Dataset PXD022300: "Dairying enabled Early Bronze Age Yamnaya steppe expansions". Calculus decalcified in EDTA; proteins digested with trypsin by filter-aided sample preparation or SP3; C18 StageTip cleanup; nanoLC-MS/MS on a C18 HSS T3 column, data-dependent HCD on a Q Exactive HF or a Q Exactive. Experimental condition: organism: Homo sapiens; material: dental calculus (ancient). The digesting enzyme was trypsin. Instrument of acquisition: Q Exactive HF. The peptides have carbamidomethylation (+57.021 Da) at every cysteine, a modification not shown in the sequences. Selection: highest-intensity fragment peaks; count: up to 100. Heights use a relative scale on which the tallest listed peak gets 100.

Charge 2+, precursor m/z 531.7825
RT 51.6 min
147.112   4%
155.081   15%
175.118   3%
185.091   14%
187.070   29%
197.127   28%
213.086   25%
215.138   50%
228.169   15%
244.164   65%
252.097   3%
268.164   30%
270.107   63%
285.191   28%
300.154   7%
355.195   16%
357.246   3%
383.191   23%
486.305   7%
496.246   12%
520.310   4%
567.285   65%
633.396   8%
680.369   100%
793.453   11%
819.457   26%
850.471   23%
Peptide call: N(deam)PGLIASFSR
Conf.: 98%
Elemental formula: C47H75N13O15
Calculated mass: 1061.5506 Da
Mass error: -0.1 ppm
Explained intensity: 59%
Cleavages seen: 6 of 9
Precursor neutral mass: 1061.550 Da
What each peak is: y_1 = 175.118, y_4 = 496.246, y_5 = 567.285, y_6 = 680.369, y_7 = 793.453, y_8 = 850.471, b_2 = 213.086, b_3 = 270.107, b_4 = 383.191, b_3-H2O = 252.097, a_2 = 185.091, a_4 = 355.195, int. PG = 155.081, int. PGL = 268.164